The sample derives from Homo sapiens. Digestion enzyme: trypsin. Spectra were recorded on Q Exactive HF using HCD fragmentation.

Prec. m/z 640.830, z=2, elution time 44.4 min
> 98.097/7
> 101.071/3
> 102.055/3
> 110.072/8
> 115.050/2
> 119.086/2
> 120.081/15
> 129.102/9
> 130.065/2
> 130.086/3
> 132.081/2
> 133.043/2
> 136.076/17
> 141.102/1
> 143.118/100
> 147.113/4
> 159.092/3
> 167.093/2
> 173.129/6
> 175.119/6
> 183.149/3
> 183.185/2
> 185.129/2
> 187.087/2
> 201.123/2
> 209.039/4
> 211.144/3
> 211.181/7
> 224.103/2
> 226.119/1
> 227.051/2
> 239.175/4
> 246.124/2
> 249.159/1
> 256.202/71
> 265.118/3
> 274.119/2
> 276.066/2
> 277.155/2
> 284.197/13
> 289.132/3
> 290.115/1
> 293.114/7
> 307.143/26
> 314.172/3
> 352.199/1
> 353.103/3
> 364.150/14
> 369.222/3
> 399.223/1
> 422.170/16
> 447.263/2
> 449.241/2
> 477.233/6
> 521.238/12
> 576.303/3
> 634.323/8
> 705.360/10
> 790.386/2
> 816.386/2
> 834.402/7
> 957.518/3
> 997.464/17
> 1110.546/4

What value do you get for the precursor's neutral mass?
1279.645 Da, found by subtracting 1.00728 from the m/z and multiplying the difference by 2.

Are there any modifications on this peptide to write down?
Yes. Modification list: carbamidomethylation on the N-terminus and carbamidomethylation on C9.

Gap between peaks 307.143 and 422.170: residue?
The observed gap, 115.027, agrees with the residue mass of aspartate (D), 115.027.

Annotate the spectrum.
102.06: imm(E), 129.10: y1-H2O, 130.09: y1-NH3, 133.04: imm(C(cam)), 136.08: imm(Y), 143.12: a1, 147.11: y1, 185.13: internal-AL, 249.16: internal-LY-CO, 256.20: a2, 265.12: internal-YE-CO, 276.07: internal-DC(+57.02), 277.16: internal-LY, 284.20: b2, 289.13: y2-H2O, 290.12: y2-NH3, 293.11: internal-YE, 307.14: y2, 314.17: internal-EAL, 364.15: internal-YEA, 399.22: internal-ALVD, 422.17: y3, 447.26: b3, 477.23: internal-LYEA, 521.24: y4, 576.30: b4, 634.32: y5, 705.36: y6, 816.39: y7-H2O, 834.40: y7, 997.46: y8, 1110.55: y9

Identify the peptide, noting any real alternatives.
(+57.02)-LLYEALVDC(+57.02)K
Confidence: 0.90

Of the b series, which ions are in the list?
b2, b3 and b4.